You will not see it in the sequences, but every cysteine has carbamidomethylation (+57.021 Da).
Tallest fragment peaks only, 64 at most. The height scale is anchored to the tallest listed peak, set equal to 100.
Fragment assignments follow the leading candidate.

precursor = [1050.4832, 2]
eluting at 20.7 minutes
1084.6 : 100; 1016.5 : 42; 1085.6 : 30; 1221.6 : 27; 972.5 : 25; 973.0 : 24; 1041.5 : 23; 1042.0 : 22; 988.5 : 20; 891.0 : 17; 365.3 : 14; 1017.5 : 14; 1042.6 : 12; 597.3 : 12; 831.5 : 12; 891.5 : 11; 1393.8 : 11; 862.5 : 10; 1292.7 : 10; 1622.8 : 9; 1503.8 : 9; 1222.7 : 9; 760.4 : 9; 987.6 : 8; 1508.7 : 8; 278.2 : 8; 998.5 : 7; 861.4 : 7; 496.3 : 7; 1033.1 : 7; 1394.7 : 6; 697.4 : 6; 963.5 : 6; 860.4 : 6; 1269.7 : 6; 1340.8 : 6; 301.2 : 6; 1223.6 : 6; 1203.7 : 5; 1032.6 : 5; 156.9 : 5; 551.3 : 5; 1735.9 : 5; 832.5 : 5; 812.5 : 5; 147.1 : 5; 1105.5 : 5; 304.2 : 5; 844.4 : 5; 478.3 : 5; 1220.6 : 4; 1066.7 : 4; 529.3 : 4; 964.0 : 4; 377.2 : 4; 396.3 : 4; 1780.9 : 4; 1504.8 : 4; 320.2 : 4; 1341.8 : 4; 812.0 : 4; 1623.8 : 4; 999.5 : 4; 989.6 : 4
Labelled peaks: 147.1: y(1), 278.2: y(2), 365.3: y(3), 496.3: y(4), 597.3: y(5), 760.4: y(6), 831.5: y(7), 987.6: y(9), 1084.6: y(10), 1221.6: y(11), 1292.7: y(12), 1393.8: y(13), 697.4: y(13)^2+, 1508.7: y(14), 1622.8: y(15), 812.0: y(15)^2+, 1780.9: y(17), 891.0: y(17)^2+, 972.5: y(18)^2+, 320.2: b(3), 377.2: b(4), 1016.5: b(10), 1269.7: b(13), 1340.8: b(14), 1503.8: b(15), 1735.9: b(17), 1066.7: y(10)-H2O, 1203.7: y(11)-H2O, 963.5: y(18)-H2O^2+, 861.4: b(9)-H2O, 862.5: b(9)-NH3, 998.5: b(10)-H2O, 988.5: a(10), 1041.5: precursor-H2O^2+, 832.5: y(7) M+1, 1017.5: b(10) M+1, 1085.6: y(10) M+1, 1222.7: y(11) M+1, 1341.8: b(14) M+1, 1394.7: y(13) M+1, 1504.8: b(15) M+1, 1623.8: y(15) M+1
ID: GVYGTNDTAHPGVAYTMSMK, 99%
Modifications: none | Formula: C90H138N24O30S2 | Calculated mass: 2098.9452 Da | Precursor error: +3.2 ppm | Protein's organism: Nitrosopumilus maritimus

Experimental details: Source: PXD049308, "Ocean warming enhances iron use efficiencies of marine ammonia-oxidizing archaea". Sample organism: Nitrosopumilus maritimus SCM1. Conditions of this sample: strain: SCM1; material: whole cells; medium: trace metal clean medium with 1 mM ammonia. Proteolysis: trypsin. Acquired on Orbitrap Fusion. Fragments were measured at unit resolution, so match them within 0.5 m/z.